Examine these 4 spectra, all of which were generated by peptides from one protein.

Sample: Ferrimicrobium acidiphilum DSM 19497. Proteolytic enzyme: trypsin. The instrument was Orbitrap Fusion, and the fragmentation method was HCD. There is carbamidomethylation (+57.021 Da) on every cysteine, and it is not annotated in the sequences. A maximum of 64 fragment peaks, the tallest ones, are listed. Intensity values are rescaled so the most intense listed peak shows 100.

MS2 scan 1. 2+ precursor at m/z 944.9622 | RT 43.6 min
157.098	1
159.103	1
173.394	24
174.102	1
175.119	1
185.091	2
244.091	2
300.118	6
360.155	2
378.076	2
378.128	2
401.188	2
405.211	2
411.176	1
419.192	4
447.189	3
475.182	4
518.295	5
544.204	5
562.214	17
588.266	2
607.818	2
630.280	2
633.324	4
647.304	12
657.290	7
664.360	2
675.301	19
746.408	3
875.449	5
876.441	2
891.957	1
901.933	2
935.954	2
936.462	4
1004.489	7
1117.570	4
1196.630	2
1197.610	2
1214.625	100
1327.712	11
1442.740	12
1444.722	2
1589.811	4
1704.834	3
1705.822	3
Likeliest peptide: SPDFDLPIEELDLTER - 0.99
Ion assignments: 175.119 (y1); 405.211 (y3); 518.295 (y4); 633.324 (y5); 746.408 (y6); 875.449 (y7); 1004.489 (y8); 1117.570 (y9); 1214.625 (y10); 607.818 (y10^2+); 1327.712 (y11); 664.360 (y11^2+); 1442.740 (y12); 1589.811 (y13); 1704.834 (y14); 185.091 (b2); 300.118 (b3); 447.189 (b4); 562.214 (b5); 675.301 (b6); 1197.610 (y10-17); 544.204 (b5-18); 657.290 (b6-18); 157.098 (a2); 419.192 (a4); 647.304 (a6); 935.954 (precursor-18^2+); 360.155 (int(PDF)); 378.128 (int(DFD)); 475.182 (int(PDFD)); 588.266 (int(PDFDL)); 936.462 (precursor-18^2+ 13C)

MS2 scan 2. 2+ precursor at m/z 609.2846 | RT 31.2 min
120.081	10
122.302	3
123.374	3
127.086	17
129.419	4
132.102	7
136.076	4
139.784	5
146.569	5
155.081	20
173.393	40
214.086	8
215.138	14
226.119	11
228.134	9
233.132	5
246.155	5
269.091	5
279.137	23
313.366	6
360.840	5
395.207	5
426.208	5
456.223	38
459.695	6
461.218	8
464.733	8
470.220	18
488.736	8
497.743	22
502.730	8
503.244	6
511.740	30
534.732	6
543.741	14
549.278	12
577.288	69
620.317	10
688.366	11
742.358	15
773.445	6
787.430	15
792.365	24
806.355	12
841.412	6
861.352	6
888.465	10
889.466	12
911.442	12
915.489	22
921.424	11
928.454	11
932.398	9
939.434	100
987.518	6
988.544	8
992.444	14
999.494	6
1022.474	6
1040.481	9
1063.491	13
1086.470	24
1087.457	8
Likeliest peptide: GPASVHAGDFM(+15.99)L - 0.99
Ion assignments: 132.102 (y1); 279.137 (y2); 426.208 (y3); 806.355 (y7); 992.444 (y9); 1063.491 (y10); 155.081 (b2); 226.119 (b3); 549.278 (b6); 620.317 (b7); 792.365 (b9); 939.434 (b10); 470.220 (b10^2+); 1086.470 (b11); 543.741 (b11^2+); 215.138 (y2-64); 742.358 (y7-64); 928.454 (y9-64); 999.494 (y10-64); 921.424 (b10-18); 461.218 (b10-18^2+); 1022.474 (b11-64); 534.732 (b11-18^2+); 127.086 (a2); 911.442 (a10); 577.288 (precursor-64^2+); 395.207 (int(ASVH)); 120.081 (imm(F))

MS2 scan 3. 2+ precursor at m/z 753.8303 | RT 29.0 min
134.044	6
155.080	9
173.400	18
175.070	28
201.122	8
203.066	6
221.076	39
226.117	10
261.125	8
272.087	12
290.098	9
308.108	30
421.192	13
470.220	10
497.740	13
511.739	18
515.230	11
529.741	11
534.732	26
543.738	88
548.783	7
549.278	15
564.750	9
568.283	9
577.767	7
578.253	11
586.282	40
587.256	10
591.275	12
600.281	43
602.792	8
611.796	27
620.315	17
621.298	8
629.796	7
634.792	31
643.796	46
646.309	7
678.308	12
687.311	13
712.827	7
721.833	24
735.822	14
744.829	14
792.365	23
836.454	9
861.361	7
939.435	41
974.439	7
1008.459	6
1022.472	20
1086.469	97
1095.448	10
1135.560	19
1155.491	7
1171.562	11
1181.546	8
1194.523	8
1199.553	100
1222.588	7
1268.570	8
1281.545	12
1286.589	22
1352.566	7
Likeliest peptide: GPASVHAGDFM(+15.99)LSSD - 0.99
Ion assignments: 134.044 (y1); 221.076 (y2); 308.108 (y3); 421.192 (y4); 1095.448 (y10); 1194.523 (y11); 1281.545 (y12); 1352.566 (y13); 155.080 (b2); 226.117 (b3); 549.278 (b6); 620.315 (b7); 792.365 (b9); 939.435 (b10); 470.220 (b10^2+); 1086.469 (b11); 543.738 (b11^2+); 1199.553 (b12); 600.281 (b12^2+); 1286.589 (b13); 643.796 (b13^2+); 687.311 (b14^2+); 203.066 (y2-18); 290.098 (y3-18); 1022.472 (b11-64); 534.732 (b11-18^2+); 1135.560 (b12-64); 1181.546 (b12-18); 591.275 (b12-18^2+); 1222.588 (b13-64); 1268.570 (b13-18); 634.792 (b13-18^2+); 678.308 (b14-18^2+); 1171.562 (a12); 721.833 (precursor-64^2+); 744.829 (precursor-18^2+); 175.070 (int(SS)); 201.122 (int(LS)); 261.125 (int(M(+15.99)L))

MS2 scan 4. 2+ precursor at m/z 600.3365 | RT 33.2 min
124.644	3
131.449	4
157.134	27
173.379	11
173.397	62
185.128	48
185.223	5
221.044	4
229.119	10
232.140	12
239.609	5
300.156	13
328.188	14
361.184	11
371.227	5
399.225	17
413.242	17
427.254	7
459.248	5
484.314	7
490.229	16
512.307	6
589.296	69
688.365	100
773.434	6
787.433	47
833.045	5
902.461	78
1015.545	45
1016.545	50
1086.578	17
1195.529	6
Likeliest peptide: LALDVVVEQ(+0.98)GR - 0.99
Ion assignments: 232.140 (y2); 361.184 (y3); 490.229 (y4); 589.296 (y5); 688.365 (y6); 787.433 (y7); 902.461 (y8); 1015.545 (y9); 1086.578 (y10); 185.128 (b2); 413.242 (b4); 512.307 (b5); 157.134 (a2); 484.314 (a5); 229.119 (int(LD)); 300.156 (int(ALD)); 328.188 (int(LDV)); 399.225 (int(ALDV)); 427.254 (int(LDVV)); 1016.545 (y9 13C)

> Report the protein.
DNA-directed RNA polymerase subunit alpha (rpoA, A0A0D8FWV2).

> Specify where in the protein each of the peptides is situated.
GPASVHAGDFML (102-113), GPASVHAGDFMLSSD (102-116), LALDVVVEQGR (135-145), SPDFDLPIEELDLTER (244-259).

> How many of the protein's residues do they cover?
42 of 312 residues covered (13%).